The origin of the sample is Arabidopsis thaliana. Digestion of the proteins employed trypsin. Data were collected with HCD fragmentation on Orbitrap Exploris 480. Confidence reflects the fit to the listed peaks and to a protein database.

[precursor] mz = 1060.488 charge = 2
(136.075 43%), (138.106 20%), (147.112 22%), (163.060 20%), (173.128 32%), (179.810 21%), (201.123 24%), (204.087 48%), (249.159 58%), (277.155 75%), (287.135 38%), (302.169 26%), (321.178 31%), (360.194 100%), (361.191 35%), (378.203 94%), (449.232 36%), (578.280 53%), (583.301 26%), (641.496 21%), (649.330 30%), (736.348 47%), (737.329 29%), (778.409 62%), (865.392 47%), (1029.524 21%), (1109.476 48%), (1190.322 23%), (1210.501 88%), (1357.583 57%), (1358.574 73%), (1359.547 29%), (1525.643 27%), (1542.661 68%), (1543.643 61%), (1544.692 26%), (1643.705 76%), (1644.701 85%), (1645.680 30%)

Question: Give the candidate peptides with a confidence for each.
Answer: LYTVTGQFTDEESAEQSSK, probability 99%

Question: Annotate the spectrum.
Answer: immonium Y at 136.075, y1 at 147.112, internal-TV-CO at 173.128, internal-TV at 201.123, a2 at 249.159, b2 at 277.155, internal-TGQ at 287.135, internal-TVT at 302.169, y3 at 321.178, b3-H2O at 360.194, b3 at 378.203, y4 at 449.232, y5 at 578.280, y7 at 736.348, y8 at 865.392, y11 at 1210.501, y12 at 1357.583, y14 at 1542.661, y15 at 1643.705, y15 isotope at 1644.701